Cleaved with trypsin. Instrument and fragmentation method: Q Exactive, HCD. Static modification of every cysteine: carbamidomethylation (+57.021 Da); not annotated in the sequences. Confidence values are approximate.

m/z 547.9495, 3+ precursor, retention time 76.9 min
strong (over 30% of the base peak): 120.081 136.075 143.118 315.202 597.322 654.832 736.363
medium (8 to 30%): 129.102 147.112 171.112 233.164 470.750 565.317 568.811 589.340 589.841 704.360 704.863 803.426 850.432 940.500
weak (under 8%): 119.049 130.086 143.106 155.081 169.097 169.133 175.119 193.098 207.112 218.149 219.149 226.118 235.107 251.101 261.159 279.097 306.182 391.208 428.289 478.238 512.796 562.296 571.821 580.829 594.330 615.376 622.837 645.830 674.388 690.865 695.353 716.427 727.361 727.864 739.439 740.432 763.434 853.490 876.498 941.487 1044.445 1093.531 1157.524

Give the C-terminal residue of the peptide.
K, that is, lysine.

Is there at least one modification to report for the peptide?
Yes. The peptide carries the following: oxidation on M11.

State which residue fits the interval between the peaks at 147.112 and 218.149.
Delta = 71.037; match: alanine (A) (residue mass 71.037).

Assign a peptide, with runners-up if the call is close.
GLYDGPVHEVM(ox)LPAK
Confidence in the match: 0.99

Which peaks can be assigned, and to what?
m/z 147.112: y1 +K
m/z 218.149: y2 +A
m/z 315.202: y3 +P
m/z 428.289: y4 +L
m/z 674.388: y6 +VM(ox)
m/z 803.426: y7 +E
m/z 470.750: y8^2 +H
m/z 568.811: y10^2 +PV
m/z 597.322: y11^2 +G
m/z 654.832: y12^2 +D
m/z 736.363: y13^2 +Y
m/z 171.112: b2 +GL
m/z 129.102: y1-H2O
m/z 130.086: y1-NH3
m/z 565.317: y11-CH4SO^2
m/z 622.837: y12-CH4SO^2
m/z 645.830: y12-H2O^2
m/z 704.360: y13-CH4SO^2
m/z 727.361: y13-H2O^2
m/z 143.118: a2
m/z 306.182: a3
m/z 155.081: internal-GP
m/z 169.097: internal-PA
m/z 251.101: internal-YD-CO
m/z 279.097: internal-YD
m/z 391.208: internal-GPVH
m/z 562.296: internal-PVHEV
m/z 136.075: immonium Y
m/z 704.863: y13-CH4SO^2 13C
m/z 727.864: y13-H2O^2 13C